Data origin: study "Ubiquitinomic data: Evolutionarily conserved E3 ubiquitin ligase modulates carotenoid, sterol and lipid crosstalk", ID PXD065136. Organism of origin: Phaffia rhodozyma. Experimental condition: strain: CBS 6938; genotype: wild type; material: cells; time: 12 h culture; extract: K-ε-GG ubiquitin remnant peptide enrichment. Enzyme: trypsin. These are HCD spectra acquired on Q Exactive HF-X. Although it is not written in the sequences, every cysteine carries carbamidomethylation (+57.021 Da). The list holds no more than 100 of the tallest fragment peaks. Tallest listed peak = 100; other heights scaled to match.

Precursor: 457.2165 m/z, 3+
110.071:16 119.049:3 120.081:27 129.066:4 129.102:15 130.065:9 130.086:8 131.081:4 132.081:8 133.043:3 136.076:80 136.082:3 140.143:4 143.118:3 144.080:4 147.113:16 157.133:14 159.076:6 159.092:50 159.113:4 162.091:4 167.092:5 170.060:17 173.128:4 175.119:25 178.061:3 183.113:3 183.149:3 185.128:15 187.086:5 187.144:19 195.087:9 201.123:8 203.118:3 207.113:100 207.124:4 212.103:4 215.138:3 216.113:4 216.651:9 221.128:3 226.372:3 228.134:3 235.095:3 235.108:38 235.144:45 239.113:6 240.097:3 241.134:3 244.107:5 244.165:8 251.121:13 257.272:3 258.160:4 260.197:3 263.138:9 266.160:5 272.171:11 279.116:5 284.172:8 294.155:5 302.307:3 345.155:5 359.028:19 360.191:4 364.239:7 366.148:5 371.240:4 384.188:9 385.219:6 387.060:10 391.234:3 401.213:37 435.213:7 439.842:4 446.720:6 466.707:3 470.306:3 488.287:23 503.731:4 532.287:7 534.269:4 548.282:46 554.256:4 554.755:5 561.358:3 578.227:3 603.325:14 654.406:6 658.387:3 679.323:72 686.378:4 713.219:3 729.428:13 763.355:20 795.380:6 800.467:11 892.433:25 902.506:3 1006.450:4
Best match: YVTGWCAFTHK 0.99
Elemental formula: C64H88N16O16S; Cleavages seen: 8 of 10; Protein: homocitrate synthase (A0A0F7SHU4); Position in protein: 347-357; Species: Phaffia rhodozyma; Measured neutral mass: 1368.628 Da; Specificity: one end was not made by the enzyme; Order not fixed by the main ion series: Y1-V2, G4-W5
Annotated peaks: y1 (147.11), y2 (284.17), y3 (385.22), y4 (532.29), y5 (603.33), y6 (763.36), y8 (1006.45), y8++ (503.73), y9++ (554.26), b2 (263.14), y1-H2O (129.10), y1-NH3 (130.09), y2-H2O (266.16), y7-NH3++ (466.71), a2 (235.14), internal TGW (345.16), H immonium (110.07), F immonium (120.08), C(cam) immonium (133.04), Y immonium (136.08), W immonium (159.09), y9++ isotope (554.76)